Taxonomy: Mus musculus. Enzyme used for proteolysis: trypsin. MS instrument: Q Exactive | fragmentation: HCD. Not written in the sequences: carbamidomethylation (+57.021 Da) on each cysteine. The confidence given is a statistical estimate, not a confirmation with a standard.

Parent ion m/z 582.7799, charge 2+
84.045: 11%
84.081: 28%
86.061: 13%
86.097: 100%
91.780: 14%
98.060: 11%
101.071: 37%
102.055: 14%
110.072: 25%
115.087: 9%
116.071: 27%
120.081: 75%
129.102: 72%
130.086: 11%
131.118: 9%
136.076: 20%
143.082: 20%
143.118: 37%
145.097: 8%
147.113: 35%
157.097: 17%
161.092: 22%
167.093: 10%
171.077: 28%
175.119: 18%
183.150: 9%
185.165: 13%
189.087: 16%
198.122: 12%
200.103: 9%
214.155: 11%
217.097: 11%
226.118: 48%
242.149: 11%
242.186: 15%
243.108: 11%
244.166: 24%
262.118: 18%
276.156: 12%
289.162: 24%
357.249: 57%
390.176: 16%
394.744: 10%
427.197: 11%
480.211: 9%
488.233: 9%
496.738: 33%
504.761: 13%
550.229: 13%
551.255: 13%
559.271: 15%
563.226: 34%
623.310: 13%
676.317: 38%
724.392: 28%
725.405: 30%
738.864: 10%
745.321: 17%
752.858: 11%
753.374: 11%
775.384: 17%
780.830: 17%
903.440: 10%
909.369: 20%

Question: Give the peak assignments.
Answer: 147.11 -> y1 +K, 276.16 -> y2 +E, 563.23 -> y5 +GDD, 676.32 -> y6 +L, 775.38 -> y7 +V, 903.44 -> y8 +Q, 262.12 -> b2 +FN, 390.18 -> b3 +Q, 129.10 -> y1-H2O, 130.09 -> y1-NH3, 84.05 -> imm E-H2O, 84.08 -> imm K-NH3, 86.10 -> imm L/I, 101.07 -> imm Q, 102.06 -> imm E, 120.08 -> imm F

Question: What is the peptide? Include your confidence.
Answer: FNQVLGDDEK
Chance of being right: 99%

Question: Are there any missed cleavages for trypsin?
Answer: No.

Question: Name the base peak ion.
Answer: m/z 86.097 represents imm L/I, namely the immonium ion of leucine or isoleucine.

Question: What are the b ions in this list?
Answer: b2 and b3.

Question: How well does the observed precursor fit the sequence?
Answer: The m/z should be 582.7802 in theory, so the error is -0.5 ppm.